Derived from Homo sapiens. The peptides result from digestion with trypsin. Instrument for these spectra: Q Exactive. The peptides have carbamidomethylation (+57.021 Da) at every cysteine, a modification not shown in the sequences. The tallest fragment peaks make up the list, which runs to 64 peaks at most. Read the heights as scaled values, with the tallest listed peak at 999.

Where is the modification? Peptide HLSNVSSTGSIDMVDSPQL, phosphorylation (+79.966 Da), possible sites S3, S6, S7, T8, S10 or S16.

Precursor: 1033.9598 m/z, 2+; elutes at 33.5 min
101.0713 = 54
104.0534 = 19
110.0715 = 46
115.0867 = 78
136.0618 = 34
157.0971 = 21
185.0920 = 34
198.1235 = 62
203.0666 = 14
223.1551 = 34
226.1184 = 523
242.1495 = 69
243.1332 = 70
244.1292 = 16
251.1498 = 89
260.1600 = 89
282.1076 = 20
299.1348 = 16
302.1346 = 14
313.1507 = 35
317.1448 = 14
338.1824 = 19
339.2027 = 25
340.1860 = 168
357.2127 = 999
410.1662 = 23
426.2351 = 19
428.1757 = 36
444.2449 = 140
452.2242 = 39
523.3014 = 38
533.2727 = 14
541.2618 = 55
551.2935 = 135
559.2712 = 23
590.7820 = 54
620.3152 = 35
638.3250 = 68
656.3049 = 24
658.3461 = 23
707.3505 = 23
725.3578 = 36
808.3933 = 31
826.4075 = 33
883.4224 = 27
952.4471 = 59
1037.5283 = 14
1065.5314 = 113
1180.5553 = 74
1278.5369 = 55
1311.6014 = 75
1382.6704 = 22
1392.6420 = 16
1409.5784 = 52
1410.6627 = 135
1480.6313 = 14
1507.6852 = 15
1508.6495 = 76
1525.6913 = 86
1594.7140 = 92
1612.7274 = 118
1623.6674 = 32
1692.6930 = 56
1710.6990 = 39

Take b8 at 826.4075 and b9 at 883.4224: this evidence fits S10 and not T8. Fits S10, not S7: b7 at 725.3578, b8 at 826.4075 and b9 at 883.4224. The site that agrees with b6 at 638.3250, b7 at 725.3578 and b8 at 826.4075 is S10 and not S6. The peptide is HLSNVSSTGS(ph)IDMVDSPQL; the site is S10.

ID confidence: very high
Peak assignments: 357.2127 = y3, 226.1184 = int PQ, 340.1860 = y3-NH3, 444.2449 = y4, 551.2935 = b5, 1410.6627 = b14-H3PO4, 1612.7274 = b16-H3PO4, 1065.5314 = b11-H3PO4, 260.1600 = y2, 251.1498 = b2, 1525.6913 = b15-H3PO4, 1508.6495 = b14, 1311.6014 = b13-H3PO4, 1180.5553 = b12-H3PO4, 243.1332 = y2-NH3, 242.1495 = y2-H2O, 638.3250 = b6, 198.1235 = int PQ-CO, 952.4471 = b10-H3PO4, 1692.6930 = b16-H2O, 1278.5369 = b12, 541.2618 = y5-H2O, 590.7820 = b12-H3PO4^2+, 101.0713 = Q immonium, 1409.5784 = b13, 110.0715 = H immonium, 452.2242 = b4, 1710.6990 = b16, 523.3014 = a5, 725.3578 = b7, 428.1757 = int DSPQ, 313.1507 = int SPQ, 620.3152 = b6-H2O, 223.1551 = a2, 185.0920 = int SP, 826.4075 = b8, 1623.6674 = b15, 808.3933 = b8-H2O, 883.4224 = b9, 339.2027 = y3-H2O, 656.3049 = b13-H3PO4^2+, 658.3461 = y6, 707.3505 = b7-H2O, 559.2712 = y5, 157.0971 = int SP-CO, 104.0534 = M immonium, 426.2351 = y4-H2O, 338.1824 = b3, 203.0666 = int DS, 302.1346 = int VDS